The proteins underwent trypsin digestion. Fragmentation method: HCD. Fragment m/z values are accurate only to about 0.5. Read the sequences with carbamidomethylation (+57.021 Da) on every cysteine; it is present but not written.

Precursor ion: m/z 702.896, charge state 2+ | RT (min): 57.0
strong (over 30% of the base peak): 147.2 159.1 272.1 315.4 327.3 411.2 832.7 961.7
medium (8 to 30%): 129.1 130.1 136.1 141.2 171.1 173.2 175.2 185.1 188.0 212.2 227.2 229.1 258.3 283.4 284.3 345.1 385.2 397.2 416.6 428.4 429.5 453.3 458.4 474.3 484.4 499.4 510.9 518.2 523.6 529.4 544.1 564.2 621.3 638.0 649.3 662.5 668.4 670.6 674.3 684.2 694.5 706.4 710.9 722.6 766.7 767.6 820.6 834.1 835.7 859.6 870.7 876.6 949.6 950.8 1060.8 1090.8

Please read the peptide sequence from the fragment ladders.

The neutral mass calculated from the precursor m/z 702.896 and charge 2+ is 1403.777 Da.

In the y series, reading runs from the C-terminus and begins at water plus a proton (19.018):
y1 147.2: +128.2 = K/Q
y3 315.4: +168.2 = a mass that would fit A + P
y4 428.4: +113.0 = L/I
y5 499.4: +71.0 = A
y(n) 820.6: +321.2 = an unassigned stretch
y(n) 949.6: +129.0 = E
MH+ - last y ion: 455.2 = an unassigned stretch

b series, N-terminal end first, starting from the mass of a proton (1.007):
b(n) 272.1: +271.1 = a mass that would fit D + R
b(n) 385.2: +113.1 = L/I
b(n) 722.6: +337.4 = an unassigned stretch
b(n) 835.7: +113.1 = L/I
b(n) 1090.8: +255.1 = a mass that would fit R + V
MH+ minus water minus the last b ion: 296.0 = an unassigned stretch

Joining the ladders at b 385.2 and y 949.6: 71.0 = A
Joining the ladders at b 722.6 and y 820.6: 137.4 = H
Joining the ladders at b 835.7 and y 499.4: 70.7 = A

Combined: [271.1 Da]LAEHLAAL[168.2 Da](K/Q). These steps give only the mass of each gap. Each L may be isoleucine.

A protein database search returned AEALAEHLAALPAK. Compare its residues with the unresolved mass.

- AEA: calculated 271.117, observed 271.1
- PA: calculated 168.090, observed 168.2
Whole peptide: calculated 1403.777 Da, measured 1403.777.

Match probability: 99%
Peak labels: y1 = 147.2, y3 = 315.4, y4 = 428.4, y5 = 499.4, y8 = 820.6, y9 = 949.6, y10²⁺ = 510.9, b3 = 272.1, b4 = 385.2, b7 = 722.6, b8 = 835.7, b11 = 1090.8, y1-H2O = 129.1, a2 = 173.2, y8²⁺ or y4-NH3 = 411.2